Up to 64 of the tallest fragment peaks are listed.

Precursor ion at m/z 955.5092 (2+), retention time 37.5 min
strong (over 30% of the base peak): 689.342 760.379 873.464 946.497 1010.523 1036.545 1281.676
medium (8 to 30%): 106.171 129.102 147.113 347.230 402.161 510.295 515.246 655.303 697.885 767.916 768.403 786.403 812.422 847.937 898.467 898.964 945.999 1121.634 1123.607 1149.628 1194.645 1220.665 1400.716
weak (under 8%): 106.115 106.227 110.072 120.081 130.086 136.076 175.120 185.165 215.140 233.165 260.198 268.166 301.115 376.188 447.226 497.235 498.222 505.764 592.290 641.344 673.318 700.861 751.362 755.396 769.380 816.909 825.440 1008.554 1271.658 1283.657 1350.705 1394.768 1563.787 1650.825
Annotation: 147.113 y1 +K; 260.198 y2 +I; 347.230 y3 +S; 510.295 y4 +Y; 1008.554 y8; 1121.634 y9 +I; 1350.705 y11 +ND; 767.916 y13(2+) +AL; 898.964 y15(2+) +FD; 376.188 b3 +IFD; 447.226 b4 +A; 1400.716 b12; 700.861 b12(2+); 1563.787 b13 +Y; 1650.825 b14 +S; 129.102 y1-H2O; 130.086 y1-NH3; 816.909 b14-H2O(2+); 233.165 a2; 946.497 prec-H2O(2+); 120.081 imm(F); 136.076 imm(Y)
Candidate sequences:
#1 IFDALNDIRNVEYSIK (0.99)
PTMs: none
Elemental formula: C86H136N22O27
Explained intensity: 22%
Bonds covered: 10 of 15
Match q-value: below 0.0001
From protein: Pyruvate carboxylase subunit B (pycB, Q6M0D1)
Residues: 113-128
Residues whose order the peaks leave open: F2-D3, N6-D7, R9-E12

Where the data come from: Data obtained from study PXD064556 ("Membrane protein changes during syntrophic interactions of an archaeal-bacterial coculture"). Species in the dataset: Nitratidesulfovibrio vulgaris str. Hildenborough and Methanococcus maripaludis S2. Sample conditions: treatment: monoculture; material: whole cells; medium: CCMA medium, anaerobic, 37 °C; time: stationary phase. The digesting enzyme was trypsin. Instrument: Orbitrap Exploris 480 (fragmentation by HCD).